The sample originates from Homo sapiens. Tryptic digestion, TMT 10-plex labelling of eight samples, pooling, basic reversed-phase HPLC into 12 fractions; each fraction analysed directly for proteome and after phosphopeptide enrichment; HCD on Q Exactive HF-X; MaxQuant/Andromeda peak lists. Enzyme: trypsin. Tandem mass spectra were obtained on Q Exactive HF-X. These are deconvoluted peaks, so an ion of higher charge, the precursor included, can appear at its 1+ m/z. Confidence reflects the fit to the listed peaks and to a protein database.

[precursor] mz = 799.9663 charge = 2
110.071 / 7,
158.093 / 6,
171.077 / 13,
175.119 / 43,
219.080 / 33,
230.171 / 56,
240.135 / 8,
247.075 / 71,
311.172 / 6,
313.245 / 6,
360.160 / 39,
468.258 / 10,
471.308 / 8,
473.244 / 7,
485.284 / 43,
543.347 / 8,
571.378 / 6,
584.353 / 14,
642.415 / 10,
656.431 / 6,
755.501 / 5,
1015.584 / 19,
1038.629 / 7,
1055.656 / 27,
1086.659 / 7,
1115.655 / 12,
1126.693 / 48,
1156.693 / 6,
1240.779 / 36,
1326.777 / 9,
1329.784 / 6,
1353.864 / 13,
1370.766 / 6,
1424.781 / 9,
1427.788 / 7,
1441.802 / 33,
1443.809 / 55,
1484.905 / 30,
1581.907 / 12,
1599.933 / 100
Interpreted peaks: [(175.119, "y1 +R"), (485.284, "y5"), (584.353, "y6 +V"), (471.308, "y7^2+ +K(tmt)"), (1055.656, "y8 +N"), (1126.693, "y9 +A"), (247.075, "b2 +DM"), (360.160, "b3 +L"), (473.244, "b4 +L"), (1015.584, "b7 +ANK(tmt)"), (158.093, "y1-NH3"), (468.258, "y5-NH3"), (1038.629, "y8-NH3"), (219.080, "a2"), (240.135, "internal-PAA"), (311.172, "internal-PAAA"), (543.347, "internal-ANK(tmt)"), (571.378, "internal-NK(tmt)V"), (642.415, "internal-ANK(tmt)V"), (656.431, "internal-LANK(tmt)"), (230.171, "whole tag")]
Leading candidate: DMLLANK(tmt)VPAAAR
Est. probability: 99%
Modifications: a TMT 6/10/11-plex tag on K7